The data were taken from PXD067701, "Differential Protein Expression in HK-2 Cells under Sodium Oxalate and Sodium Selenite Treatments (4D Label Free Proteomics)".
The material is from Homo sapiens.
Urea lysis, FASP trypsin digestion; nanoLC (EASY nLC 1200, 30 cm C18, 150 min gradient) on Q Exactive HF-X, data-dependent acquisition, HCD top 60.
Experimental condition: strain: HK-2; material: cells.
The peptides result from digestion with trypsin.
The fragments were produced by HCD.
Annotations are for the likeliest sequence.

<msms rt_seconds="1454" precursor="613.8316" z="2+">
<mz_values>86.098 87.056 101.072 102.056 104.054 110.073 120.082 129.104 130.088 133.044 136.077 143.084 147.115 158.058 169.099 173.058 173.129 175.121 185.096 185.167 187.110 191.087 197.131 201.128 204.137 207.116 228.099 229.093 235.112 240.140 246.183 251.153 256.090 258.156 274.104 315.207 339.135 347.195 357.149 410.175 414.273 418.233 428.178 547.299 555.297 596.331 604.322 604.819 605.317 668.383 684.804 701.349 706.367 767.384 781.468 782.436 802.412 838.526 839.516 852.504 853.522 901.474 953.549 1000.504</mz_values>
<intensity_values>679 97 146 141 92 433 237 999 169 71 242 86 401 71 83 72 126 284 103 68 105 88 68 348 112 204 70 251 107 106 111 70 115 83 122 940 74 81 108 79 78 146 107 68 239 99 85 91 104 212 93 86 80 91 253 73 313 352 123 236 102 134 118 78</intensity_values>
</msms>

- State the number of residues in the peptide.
  12 residues long.

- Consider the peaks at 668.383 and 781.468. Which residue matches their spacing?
  Observed difference: 113.085. Matching residue: leucine or isoleucine (L/I). Residue mass: 113.084.

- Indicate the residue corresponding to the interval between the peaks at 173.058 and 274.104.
  Difference 101.046, in line with threonine (T) (residue mass 101.048).

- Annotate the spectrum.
  129.10 y1-H2O, 86.10 imm L/I, 110.07 imm H, 147.12 y1, 781.47 y7, 555.30 y5, 852.50 y8, 668.38 y6, 130.09 y1-NH3, 418.23 y4, 102.06 imm E, 274.10 b3, 953.55 y9, 256.09 b3-H2O, 357.15 b4-H2O, 428.18 b5-H2O, 605.32 p-NH3²⁺, 604.82 p-H2O²⁺, 347.20 y3, 173.06 b2, 547.30 y11-H2O²⁺

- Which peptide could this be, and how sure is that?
  N[+0.9840]GTTALIHAAEK
Posterior probability: 95%

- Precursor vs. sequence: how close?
  +15.0 ppm, based on a calculated m/z of 613.8224.

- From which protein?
  M-phase phosphoprotein 8 (MPHOSPH8, Q99549), residues 633 to 644.